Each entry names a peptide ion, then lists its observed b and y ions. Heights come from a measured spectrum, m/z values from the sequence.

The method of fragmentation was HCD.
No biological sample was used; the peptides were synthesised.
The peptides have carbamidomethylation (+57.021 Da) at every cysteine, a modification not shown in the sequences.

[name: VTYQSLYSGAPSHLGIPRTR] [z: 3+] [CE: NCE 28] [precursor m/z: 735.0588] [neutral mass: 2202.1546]
Product m/z	I [%]	Annotation
175.119	2	y1
201.123	16	b2
265.164	2	y4^2+
350.217	3	y6^2+
364.187	2	b3
406.759	1	y7^2+
475.288	1	y8^2+
492.245	5	b4
518.804	1	y9^2+
529.320	1	y4
567.331	15	y10^2+
579.277	4	b5
602.849	4	y11^2+
631.360	29	y12^2+
674.876	56	y13^2+
692.361	3	b6
699.426	2	y6
756.408	100	y14^2+
781.386	2	b15^2+
812.950	37	y15^2+
856.466	97	y16^2+
920.495	33	y17^2+
1002.026	25	y18^2+
1052.550	7	y19^2+
END

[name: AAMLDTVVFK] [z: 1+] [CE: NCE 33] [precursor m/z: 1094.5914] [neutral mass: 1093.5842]
Product m/z	I [%]	Annotation
147.113	20	y1
274.122	70	b3
294.181	55	y2
387.206	32	b4
393.250	73	y3
492.318	37	y4
502.233	47	b5
593.366	60	y5
603.281	100	b6
702.349	74	b7
708.393	26	y6
801.417	29	b8
821.477	14	y7
952.517	8	y8
END

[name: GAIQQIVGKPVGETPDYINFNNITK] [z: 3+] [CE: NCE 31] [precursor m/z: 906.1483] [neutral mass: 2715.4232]
Product m/z	I [%]	Annotation
129.066	25	b2
147.113	27	y1
242.150	100	b3
248.160	32	y2
370.208	50	b4
475.287	22	y4
498.267	43	b5
589.330	36	y5
611.351	57	b6
669.838	55	y11^2+
710.420	25	b7
720.362	26	y12^2+
736.399	33	y6
850.442	83	y7
963.526	40	y8
1004.013	27	y18^2+
1053.547	36	y19^2+
1126.589	60	y9
1241.616	37	y10
1338.669	92	y11
1378.769	27	b14
END

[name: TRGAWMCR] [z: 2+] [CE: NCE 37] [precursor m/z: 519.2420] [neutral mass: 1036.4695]
Product m/z	I [%]	Annotation
175.119	95	y1
258.156	10	b2
335.150	12	y2
386.215	5	b4
466.190	12	y3
468.718	12	y7^2+
572.294	30	b5
652.269	21	y4
703.334	27	b6
723.307	14	y5
780.328	100	y6
END

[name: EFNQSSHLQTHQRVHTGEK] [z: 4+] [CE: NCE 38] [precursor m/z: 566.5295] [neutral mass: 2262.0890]
Product m/z	I [%]	Annotation
147.113	53	y1
333.177	32	y3
434.225	39	y4
477.759	10	y8^2+
524.278	33	y13^3+
546.289	18	y9^2+
553.289	20	y14^3+
571.283	21	y5
582.299	9	y15^3+
596.813	27	y10^2+
660.842	40	y11^2+
663.321	10	b17^3+
717.384	100	y12^2+
785.914	33	y13^2+
829.430	19	y14^2+
872.945	31	y15^2+
END

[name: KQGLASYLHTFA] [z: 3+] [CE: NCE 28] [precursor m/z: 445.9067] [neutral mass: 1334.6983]
Product m/z	I [%]	Annotation
237.123	28	y2
257.161	20	b2
293.171	13	b6^2+
427.266	100	b4
475.230	54	y4
498.303	95	b5
499.775	33	b9^2+
550.298	68	b10^2+
585.336	62	b6
588.314	75	y5
748.399	15	b7
751.377	37	y6
838.409	37	y7
861.483	28	b8
END

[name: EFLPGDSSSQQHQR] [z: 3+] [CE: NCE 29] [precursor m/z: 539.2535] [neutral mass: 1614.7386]
Product m/z	I [%]	Annotation
175.119	4	y1
277.118	23	b2
303.178	5	y2
390.202	1	b3
440.236	6	y3
479.228	7	y8^2+
536.742	7	y9^2+
565.253	20	y10^2+
568.295	6	y4
613.779	100	y11^2+
670.321	10	y12^2+
696.354	3	y5
783.386	5	y6
870.418	3	y7
957.450	5	y8
1072.477	2	y9
1129.498	5	y10
END

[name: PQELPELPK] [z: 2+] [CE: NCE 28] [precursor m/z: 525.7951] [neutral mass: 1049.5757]
Product m/z	I [%]	Annotation
147.113	22	y1
226.119	83	b2
244.166	85	y2
355.161	33	b3
357.250	16	y3
468.245	51	b4
477.269	18	y8^2+
583.345	54	y5
694.341	20	b6
696.429	24	y6
807.425	33	b7
825.472	100	y7
953.530	34	y8
END

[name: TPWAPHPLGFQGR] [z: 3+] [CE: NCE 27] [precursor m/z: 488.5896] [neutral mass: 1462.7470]
Product m/z	I [%]	Annotation
175.119	1	y1
199.108	19	b2
232.140	1	y2
345.672	8	b6^2+
360.199	3	y3
385.187	5	b3
387.716	86	y7^2+
394.198	2	b7^2+
450.740	4	b8^2+
456.246	29	y8^2+
479.251	1	b9^2+
504.772	64	y9^2+
507.267	4	y4
540.291	41	y10^2+
553.277	3	b5
564.289	57	y5
633.331	100	y11^2+
677.373	18	y6
681.857	28	y12^2+
690.336	17	b6
774.426	66	y7
911.485	4	y8
1008.537	10	y9
1079.574	2	y10
END

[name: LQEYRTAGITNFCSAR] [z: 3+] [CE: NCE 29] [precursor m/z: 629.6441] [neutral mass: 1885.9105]
Product m/z	I [%]	Annotation
175.119	3	y1
242.150	18	b2
246.156	1	y2
247.113	1	y4^2+
320.647	4	y5^2+
333.188	8	y3
371.193	3	b3
377.669	1	y6^2+
396.206	1	b6^2+
428.193	2	y7^2+
431.725	1	b7^2+
460.235	5	b8^2+
493.219	21	y4
516.777	1	b9^2+
567.301	2	b10^2+
599.288	1	y11^2+
640.287	22	y5
677.338	3	y12^2+
690.357	1	b5
697.857	1	b12^2+
754.330	25	y6
758.870	22	y13^2+
777.872	1	b13^2+
791.405	3	b6
823.391	100	y14^2+
855.378	27	y7
862.442	3	b7
887.420	27	y15^2+
919.463	22	b8
968.462	1	y8
1025.483	5	y9
1032.547	13	b9
1096.520	1	y10
1133.595	3	b10
1197.568	1	y11
1247.638	2	b11
END